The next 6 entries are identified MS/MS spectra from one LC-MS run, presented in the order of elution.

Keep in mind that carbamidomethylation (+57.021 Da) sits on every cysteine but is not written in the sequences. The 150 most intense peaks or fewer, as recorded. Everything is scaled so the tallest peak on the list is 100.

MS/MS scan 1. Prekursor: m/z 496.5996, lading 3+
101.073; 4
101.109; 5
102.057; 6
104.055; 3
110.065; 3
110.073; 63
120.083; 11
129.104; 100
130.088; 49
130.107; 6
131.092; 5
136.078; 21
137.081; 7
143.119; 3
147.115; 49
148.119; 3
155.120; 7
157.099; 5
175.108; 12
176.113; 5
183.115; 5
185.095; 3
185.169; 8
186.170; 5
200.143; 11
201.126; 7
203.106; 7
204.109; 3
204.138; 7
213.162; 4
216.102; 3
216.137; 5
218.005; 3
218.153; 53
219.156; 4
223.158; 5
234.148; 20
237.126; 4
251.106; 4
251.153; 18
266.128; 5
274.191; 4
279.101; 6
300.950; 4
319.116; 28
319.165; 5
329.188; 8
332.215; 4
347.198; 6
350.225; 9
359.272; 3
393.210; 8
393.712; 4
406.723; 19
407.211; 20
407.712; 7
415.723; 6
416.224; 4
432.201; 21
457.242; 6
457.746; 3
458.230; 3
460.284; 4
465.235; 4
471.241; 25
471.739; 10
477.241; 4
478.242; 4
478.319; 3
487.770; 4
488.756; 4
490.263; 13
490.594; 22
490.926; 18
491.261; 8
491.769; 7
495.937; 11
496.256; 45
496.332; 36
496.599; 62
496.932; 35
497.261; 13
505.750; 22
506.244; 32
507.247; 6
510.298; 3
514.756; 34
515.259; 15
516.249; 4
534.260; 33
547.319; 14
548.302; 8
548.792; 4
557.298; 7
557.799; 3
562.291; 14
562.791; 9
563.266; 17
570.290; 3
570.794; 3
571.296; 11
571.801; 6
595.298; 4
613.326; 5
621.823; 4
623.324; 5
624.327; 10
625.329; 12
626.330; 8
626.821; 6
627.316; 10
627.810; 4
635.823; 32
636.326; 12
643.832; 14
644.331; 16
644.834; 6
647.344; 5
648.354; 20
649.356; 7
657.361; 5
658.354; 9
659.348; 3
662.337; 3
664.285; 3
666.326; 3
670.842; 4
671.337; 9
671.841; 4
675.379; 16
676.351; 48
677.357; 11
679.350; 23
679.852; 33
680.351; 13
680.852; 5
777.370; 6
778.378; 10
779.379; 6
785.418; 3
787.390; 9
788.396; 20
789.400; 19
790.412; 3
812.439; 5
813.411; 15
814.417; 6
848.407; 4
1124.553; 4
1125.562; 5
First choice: RFSDGLHQSLEAK
Assignment confidence: 99%
Other possibilities: none close
Precursor mass error: +16.2 ppm | Bonds covered: 9 of 12 | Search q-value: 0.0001 | Stretches of unproven order: R1-D4
Peak identities:
129.10,y1-18
110.07,imm. H
496.60,precursor^3
218.15,y2
147.12,y1
130.09,y1-17
676.35,b6
496.93,precursor^3+i
514.76,b9^2
506.24,b4
635.82,b11^2
471.24,b8^2
490.59,precursor-18^3
505.75,b9-18^2
407.21,b7^2
648.35,a6
406.72,y7^2
490.93,precursor-18^3+i
251.15,LH internal
563.27,b5
675.38,y6
515.26,b9^2+i
813.41,b7
562.29,b10-18^2
547.32,y5
636.33,b11^2+i
120.08,imm. F
677.36,b6+i
571.30,b10^2
200.14,y2-18
471.74,b8^2+i
658.35,y6-17
562.79,b10-18^2+i
671.34,b12^2
329.19,y3-18
491.26,precursor-18^3+2i
201.13,y2-17
407.71,b7^2+i
649.36,a6+i
626.82,b11-18^2
130.11,y1-18+i
814.42,b7+i
571.80,b10^2+i
347.20,y3
507.25,b4+i
102.06,imm. E
812.44,y7
131.09,y1-17+i
266.13,HQ internal
657.36,y6-18
223.16,LH-28 internal
101.11,imm. K
101.07,imm. Q
671.84,b12^2+i
219.16,y2+i
460.28,y4
216.10,QS internal
785.42,a7
148.12,y1+i
662.34,b12-18^2
458.23,QSLE internal

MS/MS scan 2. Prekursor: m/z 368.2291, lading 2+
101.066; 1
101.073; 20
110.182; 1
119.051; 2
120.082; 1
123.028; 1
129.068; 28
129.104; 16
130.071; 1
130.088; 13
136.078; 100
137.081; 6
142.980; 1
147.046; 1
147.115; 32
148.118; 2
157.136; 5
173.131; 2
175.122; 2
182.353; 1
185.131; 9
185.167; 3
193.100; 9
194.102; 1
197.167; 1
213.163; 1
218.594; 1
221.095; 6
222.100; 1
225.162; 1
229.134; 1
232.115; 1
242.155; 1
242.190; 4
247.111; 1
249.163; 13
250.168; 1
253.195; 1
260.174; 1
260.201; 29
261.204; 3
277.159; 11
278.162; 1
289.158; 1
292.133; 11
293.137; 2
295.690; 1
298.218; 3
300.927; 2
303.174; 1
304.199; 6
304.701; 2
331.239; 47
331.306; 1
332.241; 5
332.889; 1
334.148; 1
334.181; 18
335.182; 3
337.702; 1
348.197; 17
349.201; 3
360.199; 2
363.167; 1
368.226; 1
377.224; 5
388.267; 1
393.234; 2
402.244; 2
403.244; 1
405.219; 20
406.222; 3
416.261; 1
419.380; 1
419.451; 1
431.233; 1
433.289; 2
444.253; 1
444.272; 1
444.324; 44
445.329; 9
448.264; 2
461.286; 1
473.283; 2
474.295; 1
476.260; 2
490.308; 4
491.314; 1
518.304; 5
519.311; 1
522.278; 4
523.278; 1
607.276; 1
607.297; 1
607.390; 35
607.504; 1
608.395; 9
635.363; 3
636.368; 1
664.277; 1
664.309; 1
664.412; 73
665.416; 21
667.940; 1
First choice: AGYLALK
Assignment confidence: 99%
Other possibilities: none close
Precursor mass error: +14.9 ppm | Bonds covered: 6 of 6 | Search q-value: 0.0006 | Stretches of unproven order: none
Peak identities:
136.08,imm. Y
664.41,y6
331.24,y3
444.32,y4
607.39,y5
147.12,y1
260.20,y2
129.07,b2
665.42,y6+i
101.07,a2
405.22,b4
334.18,GYL internal
348.20,YLA internal
129.10,y1-18
249.16,YL-28 internal
130.09,y1-17
292.13,b3
277.16,YL internal
445.33,y4+i
608.40,y5+i
185.13,LA internal
193.10,GY-28 internal
221.10,GY internal
137.08,imm. Y+i
304.20,y5^2
377.22,a4
332.24,y3+i
157.14,LA-28 internal
242.19,y2-18
406.22,b4+i
335.18,GYL internal+i
261.20,y2+i
349.20,YLA internal+i
298.22,LAL internal
304.70,y5^2+i
148.12,y1+i
448.26,a5
476.26,b5
293.14,b3+i
250.17,YL-28 internal+i
278.16,YL internal+i
130.07,b2+i
461.29,YLAL internal
194.10,GY-28 internal+i
368.23,precursor^2
222.10,GY internal+i

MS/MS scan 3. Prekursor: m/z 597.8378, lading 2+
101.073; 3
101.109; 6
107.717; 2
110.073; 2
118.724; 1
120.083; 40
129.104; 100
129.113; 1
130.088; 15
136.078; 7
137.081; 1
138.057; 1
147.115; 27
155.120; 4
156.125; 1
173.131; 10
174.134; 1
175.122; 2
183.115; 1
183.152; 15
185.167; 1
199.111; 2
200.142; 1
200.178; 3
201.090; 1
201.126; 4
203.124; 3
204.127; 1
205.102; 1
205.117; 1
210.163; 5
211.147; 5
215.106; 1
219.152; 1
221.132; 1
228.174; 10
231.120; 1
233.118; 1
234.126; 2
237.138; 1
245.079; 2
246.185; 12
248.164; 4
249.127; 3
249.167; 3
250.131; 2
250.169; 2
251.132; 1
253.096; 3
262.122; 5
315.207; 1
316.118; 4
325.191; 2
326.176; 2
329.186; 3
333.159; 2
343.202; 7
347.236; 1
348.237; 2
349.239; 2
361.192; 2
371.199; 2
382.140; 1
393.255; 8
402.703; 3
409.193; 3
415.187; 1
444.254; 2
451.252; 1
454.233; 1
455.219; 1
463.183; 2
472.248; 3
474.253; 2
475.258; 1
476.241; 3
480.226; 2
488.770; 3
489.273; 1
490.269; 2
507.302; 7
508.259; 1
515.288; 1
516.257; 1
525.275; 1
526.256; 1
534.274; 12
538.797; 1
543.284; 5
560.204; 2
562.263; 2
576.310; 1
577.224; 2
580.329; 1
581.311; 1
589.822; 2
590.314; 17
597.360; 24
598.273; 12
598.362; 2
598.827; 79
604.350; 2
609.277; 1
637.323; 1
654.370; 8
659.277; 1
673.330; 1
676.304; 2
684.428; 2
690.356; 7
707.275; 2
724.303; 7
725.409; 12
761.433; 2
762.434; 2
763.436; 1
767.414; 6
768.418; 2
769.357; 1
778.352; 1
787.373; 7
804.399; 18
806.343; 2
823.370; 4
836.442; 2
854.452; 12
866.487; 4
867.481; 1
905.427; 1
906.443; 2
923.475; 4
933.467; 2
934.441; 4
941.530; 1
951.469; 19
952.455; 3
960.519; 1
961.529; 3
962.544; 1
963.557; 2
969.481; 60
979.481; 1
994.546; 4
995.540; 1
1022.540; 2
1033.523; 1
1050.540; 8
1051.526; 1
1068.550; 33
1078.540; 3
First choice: SIQVYNTLTR
Assignment confidence: 90%
Other possibilities: none close
Precursor mass error: +17.2 ppm | Bonds covered: 5 of 9 | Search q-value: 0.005 | Stretches of unproven order: S1-I2, N6-T9
Peak identities:
173.13,a2
136.08,imm. Y
767.41,y6
201.13,b2
866.49,y7
994.55,y8
101.07,imm. Q
488.77,y8-18^2
329.19,b3
175.12,y1
604.35,y5
768.42,y6+i
183.12,b2-18
174.13,a2+i
137.08,imm. Y+i
489.27,y8-18^2+i
Further peaks fit a co-eluting peptide: KVDEAFNFVK/2 at m/z 598.83, with y1 147.12, b2 228.17, y2 246.19, b3 343.20, y3 393.26, b4 472.25, y4 507.30, b5 543.28, y5 654.37, b6 690.36, y6 725.41, b7 804.40, y7 854.45, b8 951.47, y8 969.48, b9 1050.54, y9 1068.55

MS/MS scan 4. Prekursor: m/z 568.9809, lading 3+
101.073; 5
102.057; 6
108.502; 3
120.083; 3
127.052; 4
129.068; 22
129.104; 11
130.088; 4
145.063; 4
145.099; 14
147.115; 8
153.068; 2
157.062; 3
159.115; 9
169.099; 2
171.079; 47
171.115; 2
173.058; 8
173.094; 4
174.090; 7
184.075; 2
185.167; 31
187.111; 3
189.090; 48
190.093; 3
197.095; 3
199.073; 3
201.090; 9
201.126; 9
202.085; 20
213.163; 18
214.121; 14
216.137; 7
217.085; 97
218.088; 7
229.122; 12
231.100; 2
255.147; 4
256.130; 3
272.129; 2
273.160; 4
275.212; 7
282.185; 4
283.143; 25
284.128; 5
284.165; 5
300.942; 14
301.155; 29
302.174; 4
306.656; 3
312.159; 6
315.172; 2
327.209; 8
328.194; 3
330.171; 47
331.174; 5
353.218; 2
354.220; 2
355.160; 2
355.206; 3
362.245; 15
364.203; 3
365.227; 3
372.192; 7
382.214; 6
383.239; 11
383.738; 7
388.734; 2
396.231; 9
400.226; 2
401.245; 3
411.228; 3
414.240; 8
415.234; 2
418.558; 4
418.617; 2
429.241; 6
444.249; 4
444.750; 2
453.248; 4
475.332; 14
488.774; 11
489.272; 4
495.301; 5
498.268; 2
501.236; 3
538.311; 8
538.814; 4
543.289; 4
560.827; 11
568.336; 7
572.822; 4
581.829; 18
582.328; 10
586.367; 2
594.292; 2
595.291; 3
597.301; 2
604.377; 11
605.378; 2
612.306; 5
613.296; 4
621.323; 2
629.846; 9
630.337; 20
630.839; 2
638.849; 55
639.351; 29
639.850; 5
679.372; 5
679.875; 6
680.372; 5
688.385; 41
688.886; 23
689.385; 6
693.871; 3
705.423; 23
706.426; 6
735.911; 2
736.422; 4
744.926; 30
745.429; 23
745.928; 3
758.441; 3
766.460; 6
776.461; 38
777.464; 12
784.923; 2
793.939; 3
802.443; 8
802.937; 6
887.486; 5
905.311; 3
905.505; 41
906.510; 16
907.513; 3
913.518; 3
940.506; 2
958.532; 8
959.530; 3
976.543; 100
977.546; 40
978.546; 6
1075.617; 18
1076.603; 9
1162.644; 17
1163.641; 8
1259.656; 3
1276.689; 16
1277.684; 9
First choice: TDLVNSVAEATELSKK
Assignment confidence: 99%
Other possibilities: none close
Precursor mass error: +15.7 ppm | Bonds covered: 15 of 15 | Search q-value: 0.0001 | Stretches of unproven order: none
Peak identities:
976.54,y9
217.09,b2
638.85,y12^2
189.09,a2
330.17,b3
688.39,y13^2
905.51,y8
977.55,y9+i
776.46,y7
185.17,LV-28 internal
744.93,y14^2
639.35,y12^2+i
301.16,VNS internal
283.14,VNS-18 internal
705.42,y6
745.43,y14^2+i
688.89,y13^2+i
630.34,y12-17^2
202.09,NS internal
1075.62,y10
213.16,LV internal
581.83,y11^2
1162.64,y11
906.51,y8+i
1276.69,y12
362.25,y3
475.33,y4
214.12,VN internal
145.10,AT-28 internal
777.46,y7+i
229.12,DL internal
604.38,y5
129.10,y1-18
488.77,y9^2
582.33,y11^2+i
1277.68,y12+i
201.13,LS internal
159.12,SV-28 internal
629.85,y12-18^2
201.09,AE internal
802.44,y15^2
1163.64,y11+i
538.31,y10^2
414.24,LVNS internal
958.53,y9-18
147.12,y1
327.21,LVN internal
275.21,y2
216.14,SK internal
174.09,NS-28 internal
218.09,b2+i
372.19,NSVA internal
102.06,imm. E
689.39,y13^2+2i
706.43,y6+i
679.88,y13-17^2
978.55,y9+2i
802.94,y15^2+i
312.16,b3-18
429.24,b4
331.17,b3+i
612.31,b6-18
639.85,y12^2+2i
679.37,y13-18^2
680.37,y13-17^2+i
613.30,b6-17
538.81,y10^2+i
543.29,b5
173.09,AT internal
444.25,y8-18^2
572.82,y11-18^2
130.09,y1-17
302.17,a3
489.27,y9^2+i
190.09,a2+i
745.93,y14^2+2i
187.11,SV internal
1259.66,y12-17
959.53,y9-18+i
199.07,b2-18
401.25,a4
411.23,b4-18
907.51,y8+2i
388.73,y7^2
605.38,y5+i
169.10,SV-18 internal
400.23,VNSV internal
184.08,NS-18 internal
586.37,y5-18
171.12,VA internal
444.75,y8-18^2+i
353.22,y6^2
630.84,y12-17^2+i
231.10,TE internal
272.13,AEA internal

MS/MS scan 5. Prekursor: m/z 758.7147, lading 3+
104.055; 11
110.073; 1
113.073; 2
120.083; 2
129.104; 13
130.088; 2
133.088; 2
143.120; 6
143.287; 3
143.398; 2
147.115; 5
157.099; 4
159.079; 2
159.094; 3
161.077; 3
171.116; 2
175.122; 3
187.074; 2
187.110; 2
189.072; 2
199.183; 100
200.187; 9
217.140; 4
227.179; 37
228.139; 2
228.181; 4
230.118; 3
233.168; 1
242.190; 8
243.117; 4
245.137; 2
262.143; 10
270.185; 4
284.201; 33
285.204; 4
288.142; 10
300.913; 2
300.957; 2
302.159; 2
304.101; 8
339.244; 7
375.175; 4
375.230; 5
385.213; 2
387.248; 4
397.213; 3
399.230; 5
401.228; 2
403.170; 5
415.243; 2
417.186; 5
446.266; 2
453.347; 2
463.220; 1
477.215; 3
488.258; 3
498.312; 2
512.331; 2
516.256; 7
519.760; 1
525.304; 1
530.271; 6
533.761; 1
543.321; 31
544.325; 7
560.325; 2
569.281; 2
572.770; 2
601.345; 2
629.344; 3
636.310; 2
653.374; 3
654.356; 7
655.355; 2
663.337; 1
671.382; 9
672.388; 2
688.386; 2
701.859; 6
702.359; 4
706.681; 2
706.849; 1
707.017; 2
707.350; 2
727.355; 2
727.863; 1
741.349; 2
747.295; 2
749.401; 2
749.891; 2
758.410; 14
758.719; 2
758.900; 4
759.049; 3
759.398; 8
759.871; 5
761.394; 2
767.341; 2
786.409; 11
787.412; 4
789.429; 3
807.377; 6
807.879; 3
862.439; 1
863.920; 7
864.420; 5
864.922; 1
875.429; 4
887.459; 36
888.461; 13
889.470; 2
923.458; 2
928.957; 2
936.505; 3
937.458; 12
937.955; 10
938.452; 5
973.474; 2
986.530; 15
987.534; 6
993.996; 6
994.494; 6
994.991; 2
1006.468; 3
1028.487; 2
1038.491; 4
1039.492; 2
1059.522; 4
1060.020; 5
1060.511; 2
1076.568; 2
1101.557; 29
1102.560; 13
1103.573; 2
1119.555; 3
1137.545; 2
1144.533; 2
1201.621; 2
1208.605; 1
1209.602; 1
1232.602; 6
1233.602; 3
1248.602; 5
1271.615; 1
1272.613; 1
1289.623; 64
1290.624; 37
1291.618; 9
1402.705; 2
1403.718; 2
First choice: GVMLFICHDHQFTQSLANR
Assignment confidence: 90%
Other possibilities: none close
Precursor mass error: +17.1 ppm | Bonds covered: 12 of 18 | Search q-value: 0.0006 | Stretches of unproven order: G1-V2, H8-D9, H10-Q11, S15-N18
Peak identities:
129.10,a2
937.46,y15^2
104.06,imm. M
937.96,y15^2+i
288.14,b3
863.92,y14^2
807.38,y13^2
994.49,y16^2+i
994.00,y16^2
938.45,y15^2+2i
864.42,y14^2+i
1060.02,y17^2+i
1059.52,y17^2
157.10,b2
936.51,y8
807.88,y13^2+i
789.43,y7
175.12,y1
560.33,y5
994.99,y16^2+2i
727.36,y12^2
120.08,imm. F
707.35,y17^3+2i
401.23,b4
688.39,y6
1201.62,y10
707.02,y17^3+i
706.68,y17^3
727.86,y12^2+i
110.07,imm. H
864.92,y14^2+2i
Further peaks fit a co-eluting peptide: IIGMDVTDQPALDK/2 at m/z 758.40, with y1 147.12, b2 227.18, y2 262.14, b3 284.20, y3 375.23, b4 415.24, y4 446.27, b5 530.27, y5 543.32, b6 629.34, y6 671.38, y7 786.41, y8 887.46, b9 973.47, y9 986.53, y10 1101.56, y11 1232.60, y12 1289.62, y13 1402.71

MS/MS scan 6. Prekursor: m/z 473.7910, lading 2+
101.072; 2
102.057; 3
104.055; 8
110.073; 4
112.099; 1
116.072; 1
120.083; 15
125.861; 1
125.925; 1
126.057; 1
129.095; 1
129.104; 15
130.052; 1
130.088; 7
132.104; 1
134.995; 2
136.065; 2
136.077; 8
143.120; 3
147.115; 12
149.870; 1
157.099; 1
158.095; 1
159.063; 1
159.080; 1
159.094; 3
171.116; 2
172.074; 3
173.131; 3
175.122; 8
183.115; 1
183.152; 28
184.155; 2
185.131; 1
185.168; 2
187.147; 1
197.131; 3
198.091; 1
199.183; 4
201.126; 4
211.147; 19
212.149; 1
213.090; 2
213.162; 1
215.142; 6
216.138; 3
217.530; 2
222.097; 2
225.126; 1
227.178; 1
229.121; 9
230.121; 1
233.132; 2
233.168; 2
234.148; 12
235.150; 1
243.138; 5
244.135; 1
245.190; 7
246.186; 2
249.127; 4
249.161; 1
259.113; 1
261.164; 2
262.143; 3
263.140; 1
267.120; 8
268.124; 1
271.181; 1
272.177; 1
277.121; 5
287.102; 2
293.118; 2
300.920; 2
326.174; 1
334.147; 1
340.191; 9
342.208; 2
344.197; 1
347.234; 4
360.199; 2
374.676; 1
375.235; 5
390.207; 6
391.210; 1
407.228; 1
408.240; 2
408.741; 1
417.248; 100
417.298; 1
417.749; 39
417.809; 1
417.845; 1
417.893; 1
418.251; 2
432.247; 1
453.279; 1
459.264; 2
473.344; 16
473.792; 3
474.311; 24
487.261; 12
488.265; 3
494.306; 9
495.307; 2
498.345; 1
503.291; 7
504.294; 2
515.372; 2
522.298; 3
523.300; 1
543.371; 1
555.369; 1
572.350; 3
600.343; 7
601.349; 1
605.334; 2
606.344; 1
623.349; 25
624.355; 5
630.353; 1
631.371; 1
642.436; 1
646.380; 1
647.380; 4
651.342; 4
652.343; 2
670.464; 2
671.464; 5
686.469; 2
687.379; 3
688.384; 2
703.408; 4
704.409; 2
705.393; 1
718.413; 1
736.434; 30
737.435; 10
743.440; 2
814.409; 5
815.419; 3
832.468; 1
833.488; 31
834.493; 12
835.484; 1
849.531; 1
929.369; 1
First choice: IPLEFISK
Assignment confidence: 99%
Other possibilities: none close
Precursor mass error: +14.7 ppm | Bonds covered: 7 of 7 | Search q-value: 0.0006 | Stretches of unproven order: none
Peak identities:
417.25,y7^2
417.75,y7^2+i
833.49,y7
736.43,y6
183.15,a2
623.35,y5
211.15,b2
129.10,y1-18
120.08,imm. F
234.15,y2
834.49,y7+i
147.12,y1
487.26,PLEF internal
737.44,y6+i
494.31,y4
340.19,PLE internal
130.09,y1-17
600.34,b5
503.29,LEFI internal
215.14,LE-28 internal
390.21,LEF internal
277.12,EF internal
624.36,y5+i
243.14,LE internal
201.13,IS internal
347.23,y3
249.13,EF-28 internal
216.14,y2-18
102.06,imm. E
572.35,a5
488.27,PLEF internal+i
173.13,IS-28 internal
687.38,PLEFIS internal
473.79,precursor^2
408.24,y7-18^2
184.16,a2+i
504.29,LEFI internal+i
495.31,y4+i
605.33,y5-18
233.17,FI-28 internal
261.16,FI internal
688.38,PLEFIS internal+i
235.15,y2+i
212.15,b2+i
391.21,LEF internal+i
601.35,b5+i
225.13,LE-18 internal
183.12,IS-18 internal
259.11,EF-18 internal
453.28,b4
408.74,y7-18^2+i

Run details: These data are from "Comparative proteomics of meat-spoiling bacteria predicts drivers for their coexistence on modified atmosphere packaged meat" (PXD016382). Experimental condition: material: bacterial cells; medium: meat simulation medium; time: exponential growth phase. Protease: trypsin. Fragment spectra were generated by HCD and measured on Q Exactive HF-X.